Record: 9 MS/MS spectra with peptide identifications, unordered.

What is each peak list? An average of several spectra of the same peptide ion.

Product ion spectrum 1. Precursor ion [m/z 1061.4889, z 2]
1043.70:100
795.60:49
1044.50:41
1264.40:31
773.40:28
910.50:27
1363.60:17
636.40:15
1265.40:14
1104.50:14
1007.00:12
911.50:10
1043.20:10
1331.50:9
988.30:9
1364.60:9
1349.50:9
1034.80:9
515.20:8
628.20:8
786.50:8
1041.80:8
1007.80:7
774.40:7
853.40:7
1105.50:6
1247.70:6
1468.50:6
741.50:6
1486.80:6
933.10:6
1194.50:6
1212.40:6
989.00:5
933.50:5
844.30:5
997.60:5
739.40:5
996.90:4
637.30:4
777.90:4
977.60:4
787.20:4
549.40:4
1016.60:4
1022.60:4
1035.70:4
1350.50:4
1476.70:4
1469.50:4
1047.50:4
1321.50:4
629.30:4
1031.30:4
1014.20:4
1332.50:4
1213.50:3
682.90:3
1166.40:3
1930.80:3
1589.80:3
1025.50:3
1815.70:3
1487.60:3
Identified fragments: 549.40 = y4, 636.40 = y5, 773.40 = y6, 910.50 = y7, 1047.50 = y8, 1104.50 = y9, 1264.40 = y10, 1363.60 = y11, 1476.70 = y12, 1589.80 = y13, 795.60 = y13²⁺, 933.10 = y15²⁺, 996.90 = y16²⁺, 1212.40 = b10, 1349.50 = b11, 786.50 = y13-H2O²⁺, 628.20 = b5-H2O, 1194.50 = b10-H2O, 1331.50 = b11-H2O, 1468.50 = b12-H2O, 1815.70 = b15-H2O, 1930.80 = b16-NH3, 1321.50 = a11, 515.20 = b4-H2O or y8-H2O²⁺, 637.30 = y5+i, 774.40 = y6+i, 911.50 = y7+i, 1105.50 = y9+i, 1213.50 = b10+i, 1265.40 = y10+i, 1350.50 = b11+i, 1364.60 = y11+i
Peptide call: EQC(cam)DLLVC(cam)GHHHSFINR, 99%
Calculated mass: 2120.9633 Da
Explained intensity: 53%
Backbone bonds with an ion: 12 of 16
Organism: Escherichia coli
Order not fixed by the main ion series: C3-D4, F14-R17

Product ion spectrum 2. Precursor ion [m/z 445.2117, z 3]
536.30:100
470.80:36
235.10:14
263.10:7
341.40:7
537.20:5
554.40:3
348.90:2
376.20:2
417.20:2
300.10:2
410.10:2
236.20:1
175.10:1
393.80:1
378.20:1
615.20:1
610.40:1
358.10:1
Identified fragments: 554.40 = y4, 470.80 = y8²⁺, 536.30 = y9²⁺, 263.10 = b2, 235.10 = a2
Peptide call: DFMADISHELR, 99%
Calculated mass: 1332.6132 Da
Explained intensity: 85%
Backbone bonds with an ion: 3 of 10
Organism: Escherichia coli
Order not fixed by the main ion series: D1-F2, A4-S7, H8-R11

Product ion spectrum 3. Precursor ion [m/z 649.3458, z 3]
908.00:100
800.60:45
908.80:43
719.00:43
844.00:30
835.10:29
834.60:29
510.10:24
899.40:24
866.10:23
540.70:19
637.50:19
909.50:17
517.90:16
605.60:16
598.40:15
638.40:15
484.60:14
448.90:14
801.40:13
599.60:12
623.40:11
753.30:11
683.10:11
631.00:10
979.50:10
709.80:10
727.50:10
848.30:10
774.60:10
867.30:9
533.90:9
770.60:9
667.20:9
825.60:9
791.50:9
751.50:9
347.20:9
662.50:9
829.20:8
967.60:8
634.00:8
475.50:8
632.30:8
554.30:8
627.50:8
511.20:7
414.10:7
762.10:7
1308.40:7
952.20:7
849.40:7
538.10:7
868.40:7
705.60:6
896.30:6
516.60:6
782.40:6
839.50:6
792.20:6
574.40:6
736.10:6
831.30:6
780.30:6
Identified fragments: 347.20 = y3, 510.10 = y4, 623.40 = y5, 751.50 = y6, 866.10 = y7, 979.50 = y8, 831.30 = y15²⁺, 414.10 = b4, 896.30 = b9, 448.90 = b9²⁺, 967.60 = b10, 484.60 = b10²⁺, 540.70 = b11²⁺, 598.40 = b12²⁺, 662.50 = b13²⁺, 719.00 = b14²⁺, 800.60 = b15²⁺, 844.00 = b16²⁺, 908.00 = b17²⁺, 848.30 = y7-H2O, 791.50 = b15-H2O²⁺, 849.40 = y7-H2O+i
Peptide call: ATLKPEGQAALDQLYSQL, 99%
Calculated mass: 1945.0157 Da
Explained intensity: 47%
Backbone bonds with an ion: 11 of 17
Organism: Escherichia coli
Order not fixed by the main ion series: A1-L3, P5-A9

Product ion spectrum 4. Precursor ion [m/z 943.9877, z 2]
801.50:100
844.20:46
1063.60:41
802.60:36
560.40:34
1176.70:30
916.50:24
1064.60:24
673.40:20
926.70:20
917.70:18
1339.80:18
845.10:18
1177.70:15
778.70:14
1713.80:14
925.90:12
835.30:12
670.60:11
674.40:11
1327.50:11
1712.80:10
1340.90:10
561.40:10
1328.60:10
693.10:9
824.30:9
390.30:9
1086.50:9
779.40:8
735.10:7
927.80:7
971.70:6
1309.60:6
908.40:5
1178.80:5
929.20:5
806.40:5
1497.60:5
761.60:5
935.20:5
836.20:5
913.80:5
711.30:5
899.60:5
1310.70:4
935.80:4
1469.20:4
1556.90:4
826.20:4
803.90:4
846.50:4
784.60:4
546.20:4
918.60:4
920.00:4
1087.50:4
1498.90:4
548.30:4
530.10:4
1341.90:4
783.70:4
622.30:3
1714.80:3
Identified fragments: 390.30 = y3, 560.40 = y5, 673.40 = y6, 801.50 = y7, 916.50 = y8, 1063.60 = y9, 1176.70 = y10, 1339.80 = y11, 670.60 = y11²⁺, 735.10 = y12²⁺, 778.70 = y13²⁺, 844.20 = y14²⁺, 908.40 = y15²⁺, 548.30 = b5, 711.30 = b6, 824.30 = b7, 1086.50 = b9, 1327.50 = b11, 1497.60 = b13, 1712.80 = b15, 530.10 = b5-H2O, 806.40 = b7-H2O, 1309.60 = b11-H2O, 693.10 = b6-H2O or b12²⁺, 561.40 = y5+i, 674.40 = y6+i, 802.60 = y7+i, 1064.60 = y9+i, 1087.50 = b9+i, 1177.70 = y10+i, 1328.60 = b11+i, 1340.90 = y11+i, 1713.80 = b15+i
Peptide call: AEMSEYLFDKLGLSKR, 99%
Calculated mass: 1885.9608 Da
Explained intensity: 74%
Backbone bonds with an ion: 13 of 15
Organism: Escherichia coli
Order not fixed by the main ion series: G12-L13, S14-K15

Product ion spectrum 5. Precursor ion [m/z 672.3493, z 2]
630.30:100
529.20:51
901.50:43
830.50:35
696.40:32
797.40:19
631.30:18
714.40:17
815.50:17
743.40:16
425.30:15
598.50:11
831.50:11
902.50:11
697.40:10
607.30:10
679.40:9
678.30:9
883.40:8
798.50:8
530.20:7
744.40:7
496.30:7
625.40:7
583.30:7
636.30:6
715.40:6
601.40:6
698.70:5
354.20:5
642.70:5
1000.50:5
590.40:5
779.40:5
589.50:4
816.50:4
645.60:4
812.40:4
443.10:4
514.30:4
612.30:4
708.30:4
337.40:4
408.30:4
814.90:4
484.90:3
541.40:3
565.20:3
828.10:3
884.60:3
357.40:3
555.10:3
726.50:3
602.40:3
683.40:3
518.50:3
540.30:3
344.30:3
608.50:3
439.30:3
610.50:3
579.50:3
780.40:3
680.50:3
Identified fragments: 529.20 = y4, 630.30 = y5, 743.40 = y6, 830.50 = y7, 901.50 = y8, 1000.50 = y9, 344.30 = b5, 514.30 = b7, 601.40 = b8, 714.40 = b9, 815.50 = b10, 612.30 = y5-H2O, 812.40 = y7-H2O, 883.40 = y8-H2O, 425.30 = b6-H2O, 496.30 = b7-H2O, 583.30 = b8-H2O, 696.40 = b9-H2O, 797.40 = b10-H2O, 530.20 = y4+i, 631.30 = y5+i, 697.40 = b9-H2O+i, 715.40 = b9+i, 744.40 = y6+i, 798.50 = b10-H2O+i, 816.50 = b10+i, 831.50 = y7+i, 884.60 = y8-H2O+i, 902.50 = y8+i
Peptide call: GGAASVASITPQER, 99%
Calculated mass: 1342.6841 Da
Explained intensity: 75%
Backbone bonds with an ion: 6 of 13
Organism: Escherichia coli
Order not fixed by the main ion series: G1-S5, P11-R14

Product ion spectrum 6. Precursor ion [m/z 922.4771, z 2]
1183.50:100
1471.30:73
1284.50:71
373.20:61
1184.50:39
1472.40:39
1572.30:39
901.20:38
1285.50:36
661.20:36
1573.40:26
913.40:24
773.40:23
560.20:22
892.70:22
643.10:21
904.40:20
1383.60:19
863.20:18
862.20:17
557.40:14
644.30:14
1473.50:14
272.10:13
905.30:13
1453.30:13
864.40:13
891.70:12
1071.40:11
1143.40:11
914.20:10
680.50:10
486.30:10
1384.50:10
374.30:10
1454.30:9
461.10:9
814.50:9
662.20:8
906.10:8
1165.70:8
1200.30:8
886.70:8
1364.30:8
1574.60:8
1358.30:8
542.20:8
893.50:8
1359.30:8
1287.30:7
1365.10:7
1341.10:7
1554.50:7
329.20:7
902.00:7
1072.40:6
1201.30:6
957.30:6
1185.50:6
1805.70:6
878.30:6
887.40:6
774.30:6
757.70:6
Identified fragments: 272.10 = y2, 373.20 = y3, 486.30 = y4, 557.40 = y5, 773.40 = y7, 957.30 = y9, 1183.50 = y11, 1284.50 = y12, 1383.60 = y13, 757.70 = y14²⁺, 814.50 = y15²⁺, 461.10 = b4, 560.20 = b5, 661.20 = b6, 887.40 = b8, 1071.40 = b10, 1200.30 = b11, 1287.30 = b12, 542.20 = b5-H2O, 1554.50 = b15-H2O, 643.10 = b6-H2O or y12²⁺, 913.40 = parent-H2O²⁺, 374.30 = y3+i, 662.20 = b6+i, 774.30 = y7+i, 1072.40 = b10+i, 1184.50 = y11+i, 1201.30 = b11+i, 1285.50 = y12+i, 1384.50 = y13+i
Peptide call: DTLMVTPEAIESAITPR, 99%
Calculated mass: 1842.9397 Da
Explained intensity: 54%
Backbone bonds with an ion: 12 of 16
Organism: Escherichia coli
Order not fixed by the main ion series: D1-T2, P7-E8, A9-I10, P16-R17

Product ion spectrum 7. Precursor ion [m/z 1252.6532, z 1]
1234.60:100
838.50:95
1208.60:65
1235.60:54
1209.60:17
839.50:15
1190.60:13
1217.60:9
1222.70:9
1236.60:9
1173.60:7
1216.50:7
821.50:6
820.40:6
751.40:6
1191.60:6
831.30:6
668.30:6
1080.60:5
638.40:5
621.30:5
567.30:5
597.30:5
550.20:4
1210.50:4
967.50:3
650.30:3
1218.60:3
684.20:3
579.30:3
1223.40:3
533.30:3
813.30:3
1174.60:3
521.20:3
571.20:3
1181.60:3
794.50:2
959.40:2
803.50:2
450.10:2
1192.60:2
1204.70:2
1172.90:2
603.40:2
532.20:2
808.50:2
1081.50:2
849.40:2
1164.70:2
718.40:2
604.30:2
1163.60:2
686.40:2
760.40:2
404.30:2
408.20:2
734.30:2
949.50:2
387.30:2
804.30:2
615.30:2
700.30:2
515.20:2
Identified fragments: 638.40 = y5, 751.40 = y6, 838.50 = y7, 967.50 = y8, 1080.60 = y9, 1181.60 = y10, 1234.60 = parent-H2O, 839.50 = y7+i, 1081.50 = y9+i
Peptide call: ATLESIAYQTR, 99%
Calculated mass: 1251.6459 Da
Explained intensity: 42%
Backbone bonds with an ion: 6 of 10
Organism: Escherichia coli
Order not fixed by the main ion series: A7-R11

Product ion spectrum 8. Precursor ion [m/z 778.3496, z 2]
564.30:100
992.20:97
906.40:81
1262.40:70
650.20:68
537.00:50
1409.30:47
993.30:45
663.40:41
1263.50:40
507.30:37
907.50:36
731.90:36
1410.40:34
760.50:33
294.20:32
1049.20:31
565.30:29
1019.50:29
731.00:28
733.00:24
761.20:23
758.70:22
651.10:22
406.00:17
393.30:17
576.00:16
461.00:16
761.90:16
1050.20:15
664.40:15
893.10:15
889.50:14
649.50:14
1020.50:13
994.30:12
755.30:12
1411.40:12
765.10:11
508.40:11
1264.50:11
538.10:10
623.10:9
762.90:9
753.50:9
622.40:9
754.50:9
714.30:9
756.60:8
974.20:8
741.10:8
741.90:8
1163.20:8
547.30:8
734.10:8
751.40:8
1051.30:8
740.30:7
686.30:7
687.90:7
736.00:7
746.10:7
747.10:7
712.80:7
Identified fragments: 294.20 = y2, 393.30 = y3, 507.30 = y4, 564.30 = y5, 663.40 = y6, 906.40 = y8, 1019.50 = y9, 576.00 = y10²⁺, 649.50 = y11²⁺, 406.00 = b3, 537.00 = b4, 650.20 = b5, 765.10 = b6, 893.10 = b7, 992.20 = b8, 1049.20 = b9, 1163.20 = b10, 1262.40 = b11, 1409.30 = b12, 547.30 = y5-NH3, 974.20 = b8-H2O, 508.40 = y4+i, 538.10 = b4+i, 565.30 = y5+i, 651.10 = b5+i, 664.40 = y6+i, 907.50 = y8+i, 993.30 = b8+i, 1020.50 = y9+i, 1050.20 = b9+i, 1263.50 = b11+i, 1410.40 = b12+i
Peptide call: C(pyrocam)DFMLDQVGNVFK, 99%
Calculated mass: 1554.6847 Da
Explained intensity: 72%
Backbone bonds with an ion: 11 of 12
Organism: Escherichia coli
Order not fixed by the main ion series: C1-D2

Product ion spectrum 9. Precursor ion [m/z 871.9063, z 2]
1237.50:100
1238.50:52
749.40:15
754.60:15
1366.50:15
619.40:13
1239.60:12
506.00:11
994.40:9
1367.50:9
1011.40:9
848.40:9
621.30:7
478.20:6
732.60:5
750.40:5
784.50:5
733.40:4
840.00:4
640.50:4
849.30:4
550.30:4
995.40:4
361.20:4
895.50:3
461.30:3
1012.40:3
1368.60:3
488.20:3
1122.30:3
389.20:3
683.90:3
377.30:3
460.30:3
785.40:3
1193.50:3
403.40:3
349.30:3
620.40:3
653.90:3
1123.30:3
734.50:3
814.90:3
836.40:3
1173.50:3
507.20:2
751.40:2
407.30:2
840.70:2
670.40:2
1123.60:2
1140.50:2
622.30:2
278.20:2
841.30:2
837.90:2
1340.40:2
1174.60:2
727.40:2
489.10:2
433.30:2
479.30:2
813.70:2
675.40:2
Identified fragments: 403.40 = y3, 550.30 = y4, 621.30 = y5, 749.40 = y6, 848.40 = y7, 1011.40 = y8, 1140.50 = y9, 1237.50 = y10, 619.40 = y10²⁺, 1366.50 = y11, 683.90 = y11²⁺, 814.90 = y13²⁺, 278.20 = b3, 377.30 = b4, 506.00 = b5, 895.50 = b8, 994.40 = b9, 1193.50 = b11, 1123.60 = y9-NH3, 488.20 = b5-H2O, 349.30 = a4, 478.20 = a5, 622.30 = y5+i, 750.40 = y6+i, 849.30 = y7+i, 995.40 = b9+i, 1012.40 = y8+i, 1238.50 = y10+i, 1367.50 = y11+i
Peptide call: GGYVEPEYVQAM(ox)LDR, 99%
Calculated mass: 1741.7981 Da
Explained intensity: 72%
Backbone bonds with an ion: 11 of 14
Organism: Escherichia coli
Order not fixed by the main ion series: L13-R15

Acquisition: The origin of the sample is Escherichia coli. The data were collected using CID fragmentation. Expect fragment mass errors of up to 0.5 m/z.